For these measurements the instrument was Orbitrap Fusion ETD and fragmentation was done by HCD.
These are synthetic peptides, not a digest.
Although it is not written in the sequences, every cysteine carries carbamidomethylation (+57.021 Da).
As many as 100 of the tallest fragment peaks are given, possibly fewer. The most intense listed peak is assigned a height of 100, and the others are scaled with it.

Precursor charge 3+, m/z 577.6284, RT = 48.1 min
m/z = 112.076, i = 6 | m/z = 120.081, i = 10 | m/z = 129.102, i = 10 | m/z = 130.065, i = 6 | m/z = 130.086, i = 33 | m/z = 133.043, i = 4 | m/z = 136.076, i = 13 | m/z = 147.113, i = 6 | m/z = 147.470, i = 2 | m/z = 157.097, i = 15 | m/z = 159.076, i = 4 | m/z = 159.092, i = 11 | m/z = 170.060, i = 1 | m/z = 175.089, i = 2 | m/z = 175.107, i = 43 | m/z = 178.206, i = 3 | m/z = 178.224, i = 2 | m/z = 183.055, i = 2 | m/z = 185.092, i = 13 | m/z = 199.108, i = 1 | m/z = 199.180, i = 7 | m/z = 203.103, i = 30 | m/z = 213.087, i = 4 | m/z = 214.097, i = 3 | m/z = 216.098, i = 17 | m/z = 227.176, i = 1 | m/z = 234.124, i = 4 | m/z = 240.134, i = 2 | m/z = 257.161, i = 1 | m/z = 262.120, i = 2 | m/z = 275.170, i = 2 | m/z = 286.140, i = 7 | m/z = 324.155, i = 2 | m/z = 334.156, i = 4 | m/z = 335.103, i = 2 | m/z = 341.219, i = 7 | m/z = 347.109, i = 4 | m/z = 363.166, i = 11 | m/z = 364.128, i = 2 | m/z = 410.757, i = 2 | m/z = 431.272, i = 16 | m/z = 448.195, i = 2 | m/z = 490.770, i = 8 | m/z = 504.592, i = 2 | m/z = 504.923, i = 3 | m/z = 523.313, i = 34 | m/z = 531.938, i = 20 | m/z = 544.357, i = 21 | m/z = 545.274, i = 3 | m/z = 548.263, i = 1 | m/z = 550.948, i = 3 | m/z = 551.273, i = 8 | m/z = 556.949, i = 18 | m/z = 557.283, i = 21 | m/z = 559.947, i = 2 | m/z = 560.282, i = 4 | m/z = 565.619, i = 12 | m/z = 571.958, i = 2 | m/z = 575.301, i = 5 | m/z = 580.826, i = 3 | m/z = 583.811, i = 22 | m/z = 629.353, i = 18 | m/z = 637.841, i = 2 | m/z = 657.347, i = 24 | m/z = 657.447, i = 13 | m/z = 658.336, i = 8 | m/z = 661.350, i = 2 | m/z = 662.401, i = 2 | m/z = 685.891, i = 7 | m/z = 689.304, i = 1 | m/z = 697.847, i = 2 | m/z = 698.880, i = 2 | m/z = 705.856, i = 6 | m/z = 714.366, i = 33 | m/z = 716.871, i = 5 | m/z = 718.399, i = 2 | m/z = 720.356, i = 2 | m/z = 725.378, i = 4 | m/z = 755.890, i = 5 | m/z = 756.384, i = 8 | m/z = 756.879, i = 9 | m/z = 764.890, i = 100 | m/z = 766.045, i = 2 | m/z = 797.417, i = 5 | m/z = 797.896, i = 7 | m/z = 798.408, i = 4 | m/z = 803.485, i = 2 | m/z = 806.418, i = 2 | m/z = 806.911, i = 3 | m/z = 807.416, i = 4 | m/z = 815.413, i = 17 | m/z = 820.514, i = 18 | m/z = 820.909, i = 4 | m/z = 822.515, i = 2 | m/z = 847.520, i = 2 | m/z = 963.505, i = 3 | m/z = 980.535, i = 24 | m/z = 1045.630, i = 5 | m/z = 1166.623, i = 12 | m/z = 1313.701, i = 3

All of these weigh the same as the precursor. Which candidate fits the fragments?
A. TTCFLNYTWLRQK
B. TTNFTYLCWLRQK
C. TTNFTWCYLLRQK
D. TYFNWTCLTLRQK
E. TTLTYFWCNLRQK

C fits best. b and y ions matched to peaks: 7 for A, 9 for B, 14 for C, 5 for D and 7 for E.

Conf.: 98%
Matched peaks: imm. F = 120.081; y1-H2O = 129.102; y1-NH3 = 130.086; imm. C(cam) = 133.043; imm. Y = 136.076; y1 = 147.113; imm. W = 159.092; a2 = 175.107; b2-H2O = 185.092; int LL-CO = 199.180; b2 = 203.103; int TN = 216.098; int LL = 227.176; int NF-CO = 234.124; y2-H2O = 257.161; int NF = 262.120; y2 = 275.170; int TNF = 363.166; y6++ = 410.757; y3 = 431.272; y7++ = 490.770; y4 = 544.357; parent-NH3+++ = 571.958; y8-NH3++ = 575.301; y8++ = 583.811; y5 = 657.447; y11-H2O++ = 755.890; y11-NH3++ = 756.384; y11-NH3++ 13C = 756.879; y11++ = 764.890; y6-NH3 = 803.485; y12-H2O++ = 806.418; y12-NH3++ = 806.911; y12-NH3++ 13C = 807.416; y12++ = 815.413; y6 = 820.514; y7-NH3 = 963.505; y7 = 980.535; y8 = 1166.623